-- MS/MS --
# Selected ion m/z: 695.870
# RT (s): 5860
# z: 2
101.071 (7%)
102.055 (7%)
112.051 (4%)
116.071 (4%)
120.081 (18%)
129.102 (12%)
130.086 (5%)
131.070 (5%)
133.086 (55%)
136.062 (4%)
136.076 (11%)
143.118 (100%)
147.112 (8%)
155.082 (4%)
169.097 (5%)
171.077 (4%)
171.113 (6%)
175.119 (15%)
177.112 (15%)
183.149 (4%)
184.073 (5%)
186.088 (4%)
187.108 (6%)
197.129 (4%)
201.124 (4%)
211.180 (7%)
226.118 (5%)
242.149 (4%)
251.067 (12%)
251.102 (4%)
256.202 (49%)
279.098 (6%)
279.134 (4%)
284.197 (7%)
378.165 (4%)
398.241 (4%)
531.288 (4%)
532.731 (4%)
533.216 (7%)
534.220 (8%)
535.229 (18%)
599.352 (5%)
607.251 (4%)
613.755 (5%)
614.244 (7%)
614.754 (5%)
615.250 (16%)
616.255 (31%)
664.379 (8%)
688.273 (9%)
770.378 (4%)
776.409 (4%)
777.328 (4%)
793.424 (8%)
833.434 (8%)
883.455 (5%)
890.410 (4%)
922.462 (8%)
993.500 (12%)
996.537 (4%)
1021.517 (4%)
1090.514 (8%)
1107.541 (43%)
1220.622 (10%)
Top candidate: [Carbamidomethyl]-LLNAEEYNVLR, 0.80; another sequence or form, 0.20
Observed mass: 1389.725 Da
Peaks accounted for: 102.055 is Imm-E; 136.076 is Imm-Y; 143.118 is a1; 171.113 is b1; 175.119 is y1; 186.088 is internal-NA; 256.202 is a2; 284.197 is b2; 398.241 is b3; 664.379 is y5; 793.424 is y6; 922.462 is y7; 993.500 is y8; 1090.514 is y9-NH3; 1107.541 is y9; 1220.622 is y10

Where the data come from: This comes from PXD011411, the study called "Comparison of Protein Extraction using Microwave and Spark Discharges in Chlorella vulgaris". Biological source: Chlorella vulgaris. Recorded for this sample: material: whole cells; treatment: spark discharge; extract: pellet; time: directly processed. The digest was prepared with trypsin. For these measurements the instrument was Q Exactive and fragmentation was done by HCD.